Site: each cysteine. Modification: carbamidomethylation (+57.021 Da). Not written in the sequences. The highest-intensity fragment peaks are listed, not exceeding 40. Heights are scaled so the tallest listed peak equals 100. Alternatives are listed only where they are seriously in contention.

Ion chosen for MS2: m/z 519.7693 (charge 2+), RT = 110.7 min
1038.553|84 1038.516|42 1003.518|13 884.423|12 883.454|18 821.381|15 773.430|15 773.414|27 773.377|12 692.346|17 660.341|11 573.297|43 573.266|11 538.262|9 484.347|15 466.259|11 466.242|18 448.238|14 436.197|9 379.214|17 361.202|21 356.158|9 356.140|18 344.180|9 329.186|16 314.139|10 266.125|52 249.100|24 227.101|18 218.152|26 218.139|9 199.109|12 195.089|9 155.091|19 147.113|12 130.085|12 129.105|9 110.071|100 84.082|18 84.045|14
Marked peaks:
- Imm-E-H2O, 84.05
- Imm-K-NH3, 84.08
- Imm-H, 110.07
- y1-H2O, 129.11
- y1-NH3, 130.09
- y1, 147.11
- internal PE-CO, 199.11
- y2, 218.15
- internal PE, 227.10
- b2-NH3, 249.10
- b2, 266.13
- internal SPE, 314.14
- y3-H2O, 329.19
- b3-H2O, 361.20
- b3, 379.21
- b4-H2O, 448.24
- b4, 466.24
- y5, 573.30
- y6, 660.34
- b6, 692.35
- y7, 773.41
- b7, 821.38
- y8-H2O, 883.45
- y8-NH3, 884.42
Proposed sequence: HQLSPEEAK (99%)
Modified residues: none
Calculated monoisotopic mass: 1037.5142 Da
Error: +9.5 ppm
Intensity explained: 65%
Backbone bonds with an ion: 6 of 8
Protein: Cofilin-1-B (cfl1-b, P45593)
Protein's organism: Xenopus laevis

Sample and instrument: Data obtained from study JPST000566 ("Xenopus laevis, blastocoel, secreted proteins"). The sample under study is from Xenopus laevis. Proteome analysis of blastocoel fluid from Xenopus laevis embryos to identify secreted proteins, using sensitive nanoLC-MS/MS with miniaturized spray columns. For digestion, trypsin was used.